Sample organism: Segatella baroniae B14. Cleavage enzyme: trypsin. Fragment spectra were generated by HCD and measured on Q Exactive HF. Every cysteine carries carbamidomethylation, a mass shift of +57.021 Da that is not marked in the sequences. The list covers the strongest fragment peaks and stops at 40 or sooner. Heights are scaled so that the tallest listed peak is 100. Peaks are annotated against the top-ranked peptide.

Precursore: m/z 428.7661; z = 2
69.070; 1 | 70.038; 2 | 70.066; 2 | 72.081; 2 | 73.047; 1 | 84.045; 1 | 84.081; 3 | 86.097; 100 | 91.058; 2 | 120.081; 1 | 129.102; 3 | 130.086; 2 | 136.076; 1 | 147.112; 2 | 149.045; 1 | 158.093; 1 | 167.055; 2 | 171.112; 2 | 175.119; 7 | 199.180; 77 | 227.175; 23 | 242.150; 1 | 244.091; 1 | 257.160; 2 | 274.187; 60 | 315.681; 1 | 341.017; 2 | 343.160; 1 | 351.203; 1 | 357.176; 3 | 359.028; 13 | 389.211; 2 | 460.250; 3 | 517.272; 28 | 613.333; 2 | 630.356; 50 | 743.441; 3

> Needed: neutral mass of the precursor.
855.518 Da, found by subtracting 1.00728 from the m/z and multiplying the difference by 2.

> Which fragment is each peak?
175.119 -> y1 +R; 274.187 -> y2 +V; 389.211 -> y3 +D; 460.250 -> y4 +A; 517.272 -> y5 +G; 630.356 -> y6 +L; 315.681 -> y6^2; 743.441 -> y7 +I; 227.175 -> b2 +LI; 158.093 -> y1-NH3; 257.160 -> y2-NH3; 613.333 -> y6-NH3; 199.180 -> a2; 171.112 -> internal LG; 242.150 -> internal LGA; 244.091 -> internal GAD; 343.160 -> internal GADV; 357.176 -> internal LGAD; 72.081 -> Imm-V; 86.097 -> Imm-L/I

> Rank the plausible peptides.
LILGADVR
Est. probability: 0.99
Alternatives: none

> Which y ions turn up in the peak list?
y1, y2, y3, y4, y5, y6 and y7.

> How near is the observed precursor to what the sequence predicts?
The deviation from the calculated m/z of 428.7662 is -0.2 ppm.